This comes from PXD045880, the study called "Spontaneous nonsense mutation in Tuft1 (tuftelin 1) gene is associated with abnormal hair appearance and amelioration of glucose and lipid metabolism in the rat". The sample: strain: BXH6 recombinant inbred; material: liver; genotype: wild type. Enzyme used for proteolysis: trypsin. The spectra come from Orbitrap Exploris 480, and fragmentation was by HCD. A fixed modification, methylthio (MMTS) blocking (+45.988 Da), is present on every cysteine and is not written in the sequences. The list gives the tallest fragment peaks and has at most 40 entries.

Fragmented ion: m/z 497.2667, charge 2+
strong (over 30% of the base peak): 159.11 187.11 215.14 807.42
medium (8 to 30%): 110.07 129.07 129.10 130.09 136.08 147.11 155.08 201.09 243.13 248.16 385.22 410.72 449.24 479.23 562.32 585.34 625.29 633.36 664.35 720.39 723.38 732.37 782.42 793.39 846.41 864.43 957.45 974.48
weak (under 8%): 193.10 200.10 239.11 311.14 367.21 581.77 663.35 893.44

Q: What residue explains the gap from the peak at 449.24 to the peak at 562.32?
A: The two peaks differ by 113.08; this matches leucine or isoleucine (L/I), residue mass 113.08.

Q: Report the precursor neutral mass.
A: Multiplying (m/z − 1.00728) by 2 gives a neutral mass of 992.519 Da.

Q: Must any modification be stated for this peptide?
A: No.

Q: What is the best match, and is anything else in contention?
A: SVSSALSNTK
Match probability: 99%

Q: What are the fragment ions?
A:
159.11 → a2
807.42 → y8
187.11 → b2
147.11 → y1
248.16 → y2
129.10 → y1-18
449.24 → y4
720.39 → y7
562.32 → y5
633.36 → y6
130.09 → y1-17
Another precursor seems to contribute: LESGMQNM[Oxidation]SIHTK (3+, m/z 497.90): b2 243.13, y3 385.22, y5 585.34, y6 732.37, y7 846.41, y8 974.48